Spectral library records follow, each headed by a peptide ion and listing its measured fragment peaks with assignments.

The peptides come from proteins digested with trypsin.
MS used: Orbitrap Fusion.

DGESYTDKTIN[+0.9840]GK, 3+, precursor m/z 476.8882
[564.281, 999] [y10++],
[204.134, 744] [y2],
[319.161, 651] [y3],
[136.075, 608] [imm. Y],
[666.852, 582],
[270.168, 563],
[129.102, 538] [y1-H2O],
[539.329, 528],
[223.107, 494] [int. SY-CO],
[439.234, 476] [y8++],
[877.458, 406] [y8],
[520.766, 388] [y9++],
[173.055, 363] [b2],
[145.060, 319] [a2],
[628.803, 285] [y11++],
[619.797, 270] [y11-H2O++],
[173.427, 266],
[442.276, 251],
[790.354, 245],
[589.265, 245],
[657.314, 228] [y12++],
[533.288, 223] [y5],
[776.411, 213] [y7],
[555.276, 206] [y10-H2O++],
[432.243, 185] [y4],
[661.387, 175] [y6],
[657.825, 172],
[127.050, 170],
[371.239, 166],
[620.286, 165] [y11-NH3++],
[517.287, 159],
[284.087, 157] [b3-H2O],
[147.112, 156] [y1],
[256.092, 146],
[629.312, 146],
[514.240, 145],
[302.098, 139] [b3],
[532.250, 137],
[775.369, 133],
[251.102, 132] [int. SY]
Conf.: high, 99%

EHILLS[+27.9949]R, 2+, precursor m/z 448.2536
[249.098, 999] [b2-H2O],
[629.397, 802] [y5],
[516.313, 682] [y4],
[267.108, 581] [b2],
[221.103, 387],
[583.391, 301],
[528.704, 297],
[385.828, 286],
[173.448, 281],
[470.308, 279],
[362.182, 272] [b3-H2O],
[383.732, 240] [y6++],
[376.194, 235],
[439.247, 225] [parent-H2O++],
[403.230, 222] [y3],
[175.119, 205] [y1],
[129.102, 205],
[386.162, 192],
[380.193, 184] [b3],
[635.751, 168],
[578.238, 166],
[357.224, 158],
[110.071, 157] [imm. H],
[424.171, 152],
[352.805, 146],
[471.190, 142],
[569.234, 135],
[519.699, 134],
[520.194, 121],
[462.679, 114],
[290.146, 113] [y2],
[141.065, 103],
[451.162, 98],
[159.076, 89],
[136.075, 85],
[239.113, 83] [a2],
[511.188, 83],
[173.128, 82],
[424.503, 82],
[568.845, 73]
Conf.: fairly high, 90%